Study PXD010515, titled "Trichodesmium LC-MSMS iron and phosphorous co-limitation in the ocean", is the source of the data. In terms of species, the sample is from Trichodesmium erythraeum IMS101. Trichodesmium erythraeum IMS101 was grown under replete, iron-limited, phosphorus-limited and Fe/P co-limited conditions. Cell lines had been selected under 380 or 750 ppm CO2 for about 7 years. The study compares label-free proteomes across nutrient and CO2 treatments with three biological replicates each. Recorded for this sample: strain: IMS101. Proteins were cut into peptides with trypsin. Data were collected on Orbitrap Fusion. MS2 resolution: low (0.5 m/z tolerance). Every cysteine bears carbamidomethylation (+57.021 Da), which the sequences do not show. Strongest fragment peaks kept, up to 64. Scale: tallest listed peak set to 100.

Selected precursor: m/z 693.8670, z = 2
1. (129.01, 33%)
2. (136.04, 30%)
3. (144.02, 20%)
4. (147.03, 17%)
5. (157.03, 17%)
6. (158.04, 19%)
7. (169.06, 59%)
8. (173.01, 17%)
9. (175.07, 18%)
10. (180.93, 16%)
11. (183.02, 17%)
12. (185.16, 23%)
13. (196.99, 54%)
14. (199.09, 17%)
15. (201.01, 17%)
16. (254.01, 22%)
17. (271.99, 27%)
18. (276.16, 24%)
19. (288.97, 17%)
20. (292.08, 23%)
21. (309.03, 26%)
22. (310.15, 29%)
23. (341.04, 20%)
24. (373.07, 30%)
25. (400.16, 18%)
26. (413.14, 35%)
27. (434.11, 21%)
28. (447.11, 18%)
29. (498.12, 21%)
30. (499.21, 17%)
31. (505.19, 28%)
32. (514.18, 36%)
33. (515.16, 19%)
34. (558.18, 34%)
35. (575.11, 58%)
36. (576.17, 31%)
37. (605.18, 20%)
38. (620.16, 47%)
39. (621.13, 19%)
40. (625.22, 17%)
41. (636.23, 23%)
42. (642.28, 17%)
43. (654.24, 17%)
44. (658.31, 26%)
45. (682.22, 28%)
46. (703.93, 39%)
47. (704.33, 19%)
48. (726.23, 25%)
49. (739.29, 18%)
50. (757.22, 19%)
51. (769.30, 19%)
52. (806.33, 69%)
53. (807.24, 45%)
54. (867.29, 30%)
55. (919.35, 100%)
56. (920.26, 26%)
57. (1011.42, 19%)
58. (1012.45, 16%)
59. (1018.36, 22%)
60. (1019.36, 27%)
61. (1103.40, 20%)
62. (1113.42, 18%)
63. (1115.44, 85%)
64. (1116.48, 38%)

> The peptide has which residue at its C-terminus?
Lysine, i.e. K.

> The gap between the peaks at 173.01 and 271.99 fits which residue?
The gap equals 98.98 and corresponds to valine (V), which has a residue mass of 99.07.

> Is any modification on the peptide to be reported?
No, nothing to report.

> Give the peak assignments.
y1 +K at 147.03, y4 +EQT at 505.19, y5 +D at 620.16, y6 +W at 806.33, y7 +L at 919.35, y8 +V at 1018.36, y9 +P at 1115.44, y9^2 at 558.18, y11^2 +TV at 658.31, b2 +AT at 173.01, b3 +V at 271.99, b9 at 1011.42, y1-H2O at 129.01, b3-H2O at 254.01, a4 at 341.04, y5 isotope at 621.13, y6 isotope at 807.24, y7 isotope at 920.26, y9 isotope at 1116.48

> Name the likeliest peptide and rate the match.
ATVPVLWDEQTK
Posterior probability: 0.99